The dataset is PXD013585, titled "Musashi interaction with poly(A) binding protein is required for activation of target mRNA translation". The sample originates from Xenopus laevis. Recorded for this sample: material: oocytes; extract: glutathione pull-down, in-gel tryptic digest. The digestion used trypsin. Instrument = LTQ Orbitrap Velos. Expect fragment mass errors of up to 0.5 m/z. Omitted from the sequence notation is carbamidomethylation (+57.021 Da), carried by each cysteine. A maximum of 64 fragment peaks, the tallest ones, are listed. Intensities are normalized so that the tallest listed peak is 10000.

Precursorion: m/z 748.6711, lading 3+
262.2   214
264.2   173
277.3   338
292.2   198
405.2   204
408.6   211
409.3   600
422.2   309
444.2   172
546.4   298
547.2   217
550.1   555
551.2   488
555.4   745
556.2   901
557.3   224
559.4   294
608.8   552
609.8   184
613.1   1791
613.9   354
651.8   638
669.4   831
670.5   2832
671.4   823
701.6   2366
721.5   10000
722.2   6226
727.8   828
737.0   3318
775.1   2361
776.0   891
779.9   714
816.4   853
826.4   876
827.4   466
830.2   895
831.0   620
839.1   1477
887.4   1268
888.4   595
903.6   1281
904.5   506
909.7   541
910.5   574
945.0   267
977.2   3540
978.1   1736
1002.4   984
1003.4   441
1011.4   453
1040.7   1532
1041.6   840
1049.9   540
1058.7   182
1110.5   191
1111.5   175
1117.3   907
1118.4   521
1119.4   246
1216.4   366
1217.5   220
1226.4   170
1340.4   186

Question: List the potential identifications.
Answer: QYFEQFGKVDDAM(ox)LM(ox)FDK (near certain, 99%)

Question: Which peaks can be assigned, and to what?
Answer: {"y(2) +DK": 262.2, "y(3) +F": 409.3, "y(4) +M(ox)": 556.2, "y(5) +L": 669.4, "y(6) +M(ox)": 816.4, "y(6)(2+)": 408.6, "y(7) +A": 887.4, "y(8) +D": 1002.4, "y(9) +D": 1117.3, "y(9)(2+)": 559.4, "y(10) +V": 1216.4, "y(10)(2+)": 608.8, "y(12)(2+) +GK": 701.6, "y(13)(2+) +F": 775.1, "y(14)(2+) +Q": 839.1, "y(15)(2+) +E": 903.6, "y(16)(2+) +F": 977.2, "b(2) +QY": 292.2, "b(6)-NH3": 826.4, "b(8)-NH3": 1011.4, "b(9)-H2O(2+)": 555.4, "b(10)-H2O(2+)": 613.1, "b(11)-H2O(2+)": 670.5, "b(17)-H2O(2+)": 1040.7, "y(4)+i": 557.3, "b(6)-NH3+i": 827.4, "y(7)+i": 888.4, "y(8)+i": 1003.4, "y(9)+i": 1118.4, "y(10)+i": 1217.5}

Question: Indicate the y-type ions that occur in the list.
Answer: y2, y3, y4, y5, y6, y7, y8, y9, y10, y12, y13, y14, y15 and y16.

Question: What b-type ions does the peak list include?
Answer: b2.